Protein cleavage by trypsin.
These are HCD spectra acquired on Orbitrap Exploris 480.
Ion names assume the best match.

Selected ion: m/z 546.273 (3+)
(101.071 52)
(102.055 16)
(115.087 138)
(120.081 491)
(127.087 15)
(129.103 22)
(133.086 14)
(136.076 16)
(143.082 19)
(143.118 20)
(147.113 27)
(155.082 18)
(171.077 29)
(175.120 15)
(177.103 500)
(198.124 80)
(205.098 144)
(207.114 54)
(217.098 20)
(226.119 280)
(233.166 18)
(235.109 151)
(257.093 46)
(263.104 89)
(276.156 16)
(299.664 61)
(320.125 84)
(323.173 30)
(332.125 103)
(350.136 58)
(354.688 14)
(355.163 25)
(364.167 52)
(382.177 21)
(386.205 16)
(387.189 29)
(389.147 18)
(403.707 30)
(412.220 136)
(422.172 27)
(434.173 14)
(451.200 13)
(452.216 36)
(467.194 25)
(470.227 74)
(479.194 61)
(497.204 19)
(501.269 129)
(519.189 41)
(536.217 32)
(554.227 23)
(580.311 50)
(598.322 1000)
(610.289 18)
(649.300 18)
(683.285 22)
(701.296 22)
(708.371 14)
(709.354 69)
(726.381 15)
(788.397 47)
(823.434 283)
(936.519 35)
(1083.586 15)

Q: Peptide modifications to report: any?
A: No, none to report.

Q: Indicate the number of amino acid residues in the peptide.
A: Peptide length = 14 residues.

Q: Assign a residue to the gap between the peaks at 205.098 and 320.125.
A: The gap comes to 115.027. The residue that fits is aspartate (D), residue mass 115.027.

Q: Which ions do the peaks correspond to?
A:
101.071: immonium Q
102.055: immonium E
120.081: immonium F
129.103: y1-H2O
147.113: y1
177.103: a2
198.124: internal-PQ-CO
205.098: b2
207.114: internal-FS-CO
217.098: internal-FS-H2O
226.119: internal-PQ
235.109: internal-FS
263.104: internal-FD
276.156: y2
299.664: y5²⁺
320.125: b3
323.173: internal-PQP
332.125: internal-DFS-H2O
350.136: internal-DFS
354.688: y6-H2O²⁺
355.163: internal-PQE
364.167: internal-FSF-H2O
382.177: internal-FSF
386.205: y3-H2O
387.189: y3-NH3
403.707: y7-NH3²⁺
412.220: y7²⁺
452.216: internal-PPQE
467.194: b4
497.204: internal-FDFS
501.269: y4
536.217: b5-H2O
554.227: b5
580.311: y5-H2O
598.322: y5
683.285: b6-H2O
701.296: b6
708.371: y6-H2O
709.354: y6-NH3
726.381: y6
823.434: y7
936.519: y8
1083.586: y9

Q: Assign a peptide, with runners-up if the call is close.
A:
1. GFDFSFLPQPPQEK: firm

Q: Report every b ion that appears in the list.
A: b2, b3, b4, b5 and b6.